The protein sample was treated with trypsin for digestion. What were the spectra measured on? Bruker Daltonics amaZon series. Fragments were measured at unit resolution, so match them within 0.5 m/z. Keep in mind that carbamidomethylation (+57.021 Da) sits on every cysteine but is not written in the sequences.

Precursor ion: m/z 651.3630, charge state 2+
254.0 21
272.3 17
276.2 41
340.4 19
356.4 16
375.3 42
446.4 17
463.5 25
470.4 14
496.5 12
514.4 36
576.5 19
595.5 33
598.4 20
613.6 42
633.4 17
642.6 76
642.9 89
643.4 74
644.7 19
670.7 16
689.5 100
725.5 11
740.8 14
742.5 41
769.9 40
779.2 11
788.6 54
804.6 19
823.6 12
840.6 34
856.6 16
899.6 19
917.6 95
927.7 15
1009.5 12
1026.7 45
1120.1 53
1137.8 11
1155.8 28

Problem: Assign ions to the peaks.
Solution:
mz,ion
272.3,b3
276.2,y2
375.3,y3
446.4,y4
496.5,b5-H2O
514.4,b5
595.5,b6-H2O
613.6,b6
642.6,precursor-H2O 2+
689.5,y6
742.5,b7
788.6,y7
856.6,b8
899.6,y8-H2O or a9
917.6,y8
927.7,b9
1026.7,b10
1137.8,b11-H2O
1155.8,b11

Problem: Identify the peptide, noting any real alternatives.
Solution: GTLIEVENAVEK, probability 0.99

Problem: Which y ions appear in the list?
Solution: y2, y3, y4, y6, y7 and y8.

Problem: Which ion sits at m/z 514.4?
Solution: m/z 514.4 corresponds to b5, i.e. the first 5 residues (GTLIE), charge 1+.

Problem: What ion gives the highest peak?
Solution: Peak at m/z 689.5, assigned y6: the last 6 residues (ENAVEK), charge 1+.

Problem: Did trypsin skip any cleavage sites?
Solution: The peptide contains none.